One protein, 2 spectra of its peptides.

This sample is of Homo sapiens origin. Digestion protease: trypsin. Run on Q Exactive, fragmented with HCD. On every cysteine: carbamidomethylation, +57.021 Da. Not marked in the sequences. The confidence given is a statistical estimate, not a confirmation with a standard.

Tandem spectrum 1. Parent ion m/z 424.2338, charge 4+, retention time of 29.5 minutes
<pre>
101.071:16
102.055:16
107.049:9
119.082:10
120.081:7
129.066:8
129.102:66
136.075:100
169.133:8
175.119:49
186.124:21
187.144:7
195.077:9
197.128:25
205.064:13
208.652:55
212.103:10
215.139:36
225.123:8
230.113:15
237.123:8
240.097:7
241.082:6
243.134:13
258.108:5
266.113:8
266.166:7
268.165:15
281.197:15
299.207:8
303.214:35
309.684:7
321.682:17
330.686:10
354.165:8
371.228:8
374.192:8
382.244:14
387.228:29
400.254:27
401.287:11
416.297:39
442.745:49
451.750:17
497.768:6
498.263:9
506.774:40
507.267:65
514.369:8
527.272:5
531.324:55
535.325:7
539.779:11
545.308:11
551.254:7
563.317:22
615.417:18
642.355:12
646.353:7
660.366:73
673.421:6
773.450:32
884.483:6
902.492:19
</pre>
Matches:
  GKLTYTQQ[Deamidated]LEDLKR (0.98)
Fragment annotation: 136.075 imm Y | 660.366 y5 | 507.267 b13^3 | 531.324 y4 | 208.652 y3^2 | 175.119 y1 | 442.745 y7-H2O^2 | 506.774 y8-H2O^2 | 416.297 y3 | 215.139 internal-LT | 303.214 y2 | 773.450 y6 | 387.228 y6^2 | 400.254 b4 | 197.128 internal-LT-H2O | 563.317 b5 | 186.124 b2 | 902.492 y7 | 321.682 y5-H2O^2 | 451.750 y7^2 | 102.055 imm E | 101.071 imm Q | 281.197 b3-H2O | 230.113 internal-TQ | 382.244 b4-H2O | 243.134 internal-Q[Deamidated]L | 642.355 y5-H2O | 545.308 b5-H2O | 212.103 internal-TQ-H2O | 330.686 y5^2 | 299.207 b3 | 266.166 y4^2 | 187.144 internal-LT-CO | 646.353 b6-H2O | 535.325 a5 | 884.483 y7-H2O | 258.108 internal-QQ[Deamidated]

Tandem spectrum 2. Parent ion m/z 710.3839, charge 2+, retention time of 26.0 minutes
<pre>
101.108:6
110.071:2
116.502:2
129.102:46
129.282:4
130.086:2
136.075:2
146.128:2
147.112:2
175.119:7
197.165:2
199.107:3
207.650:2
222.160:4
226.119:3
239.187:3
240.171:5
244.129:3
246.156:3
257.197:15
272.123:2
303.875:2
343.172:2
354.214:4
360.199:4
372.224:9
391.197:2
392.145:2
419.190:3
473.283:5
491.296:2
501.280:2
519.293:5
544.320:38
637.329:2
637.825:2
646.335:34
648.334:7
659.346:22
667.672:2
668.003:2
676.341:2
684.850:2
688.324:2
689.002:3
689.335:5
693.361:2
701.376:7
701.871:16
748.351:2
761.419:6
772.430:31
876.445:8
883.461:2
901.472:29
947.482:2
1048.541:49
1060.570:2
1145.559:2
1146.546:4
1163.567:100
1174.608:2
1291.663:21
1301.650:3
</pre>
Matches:
  KKDFELN[Deamidated]ALNAR (0.99)
Fragment annotation: 1163.567 y10 | 1048.541 y9 | 544.320 y5 | 646.335 y11^2 | 772.430 y7 | 901.472 y8 | 659.346 y6 | 1291.663 y11 | 701.871 prec-NH3^2 | 257.197 b2 | 372.224 b3 | 876.445 b7 | 175.119 y1 | 701.376 prec-H2O^2 | 648.334 b5 | 101.108 a1 | 761.419 b6 | 240.171 b2-NH3 | 519.293 b4 | 473.283 y4 | 360.199 y3 | 1146.546 y10-NH3 | 354.214 b3-H2O | 246.156 y2 | 244.129 internal-KD | 239.187 b2-H2O | 637.825 y11-NH3^2 | 1060.570 b9 | 883.461 y8-H2O | 637.329 y11-H2O^2 | 392.145 internal-DFE | 947.482 b8 | 491.296 a4 | 391.197 internal-KDF | 343.172 y3-NH3 | 1145.559 y10-H2O | 1174.608 b10 | 501.280 b4-H2O

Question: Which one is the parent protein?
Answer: Myosin-7 (MYH7, P12883).